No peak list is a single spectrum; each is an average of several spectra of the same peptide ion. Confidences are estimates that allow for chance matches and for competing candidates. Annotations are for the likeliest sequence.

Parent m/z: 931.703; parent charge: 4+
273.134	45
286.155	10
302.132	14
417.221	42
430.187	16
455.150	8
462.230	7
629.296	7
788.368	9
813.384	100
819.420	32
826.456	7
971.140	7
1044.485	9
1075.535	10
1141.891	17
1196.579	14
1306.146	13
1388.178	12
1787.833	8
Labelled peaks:
| m/z | ion |
|---|---|
| 417.221 | y4 |
| 629.296 | y6 +PD |
| 813.384 | y8 +PS |
| 819.420 | y16²⁺ |
| 1141.891 | y32³⁺ |
| 788.368 | b13²⁺ |
| 971.140 | b26³⁺ |
| 430.187 | b3-H2O |
| 273.134 | a2 |
Proposed peptides:
#1 HYFGINWDRDVATPEVADIRNVVAGDPSPDGQGR - 0.60

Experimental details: The origin of the sample is Escherichia coli. Fragmentation = HCD.